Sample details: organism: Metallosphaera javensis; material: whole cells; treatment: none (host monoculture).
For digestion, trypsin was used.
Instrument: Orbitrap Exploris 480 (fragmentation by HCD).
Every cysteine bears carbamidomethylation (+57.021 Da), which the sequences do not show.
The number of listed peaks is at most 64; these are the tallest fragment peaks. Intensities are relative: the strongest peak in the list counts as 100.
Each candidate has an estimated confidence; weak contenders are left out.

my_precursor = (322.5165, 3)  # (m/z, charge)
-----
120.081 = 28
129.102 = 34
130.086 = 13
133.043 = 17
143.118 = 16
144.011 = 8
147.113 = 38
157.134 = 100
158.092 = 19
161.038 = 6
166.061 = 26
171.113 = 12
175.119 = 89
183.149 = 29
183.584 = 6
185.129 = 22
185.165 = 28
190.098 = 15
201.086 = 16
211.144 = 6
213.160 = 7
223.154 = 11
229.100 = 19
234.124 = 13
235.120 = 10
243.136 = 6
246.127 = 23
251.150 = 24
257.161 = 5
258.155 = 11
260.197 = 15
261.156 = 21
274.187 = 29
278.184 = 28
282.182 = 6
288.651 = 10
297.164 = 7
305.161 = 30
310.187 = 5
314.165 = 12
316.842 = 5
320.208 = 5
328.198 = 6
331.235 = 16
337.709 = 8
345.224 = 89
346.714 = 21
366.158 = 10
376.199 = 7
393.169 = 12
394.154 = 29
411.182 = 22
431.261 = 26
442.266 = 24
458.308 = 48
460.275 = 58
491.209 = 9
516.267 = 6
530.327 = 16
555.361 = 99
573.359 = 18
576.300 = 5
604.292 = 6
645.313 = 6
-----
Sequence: CIHPLAVR - 99%
Chemical formula: C42H72N14O10S
Theoretical neutral mass: 964.5277 Da
Explained intensity: 38%
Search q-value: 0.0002
Order taken from the database: C1-I2
Identified fragments:
133.043 a1+
158.092 y1-NH3+
175.119 y1+
246.127 a2+
257.161 y2-NH3+
274.187 y2+
278.184 y5++
282.182 PLA internal
316.842 parent-NH3+++
328.198 y3-NH3+
345.224 y3+
346.714 y6++
393.169 b3-H2O+
411.182 b3+
458.308 y4+
555.361 y5+